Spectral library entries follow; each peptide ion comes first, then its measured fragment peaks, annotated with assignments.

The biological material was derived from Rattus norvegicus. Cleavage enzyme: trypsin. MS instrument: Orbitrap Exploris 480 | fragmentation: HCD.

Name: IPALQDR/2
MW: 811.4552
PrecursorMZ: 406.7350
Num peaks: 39
129.101 20
136.520 22
141.102 94 PA-CO internal
147.112 32
169.097 91 PA internal
173.127 26
175.119 75 y1
183.112 25
183.150 33 a2
187.087 33
211.143 38 b2
235.279 25
246.124 44
248.158 31
249.870 23
282.180 31 b3
283.671 20
350.193 457 y6++
390.207 21
401.178 29 y3-NH3
418.202 116 y3
430.119 23
503.294 96
514.261 23 y4-NH3
531.287 472 y4
539.285 79
540.280 25
562.823 22
572.348 26
583.340 26
584.337 35
585.305 27 y5-NH3
602.230 14
602.325 999 y5
602.449 48
614.331 31
682.353 37 y6-NH3
699.377 663 y6
701.392 139
Confidence: high, 95%

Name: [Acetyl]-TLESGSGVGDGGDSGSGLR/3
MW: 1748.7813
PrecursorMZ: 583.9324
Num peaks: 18
119.778 147
134.686 141
239.139 478 b2-H2O
243.133 175 LE internal
386.194 144 b3
389.780 145
432.256 239 y4
474.219 150
489.276 453 y5
491.512 164
576.310 656 y6
691.335 364 y7
748.357 261 y8
805.379 770 y9
920.405 273 y10
959.428 225
977.429 999 y11
1095.097 173
Confidence: very high, 99%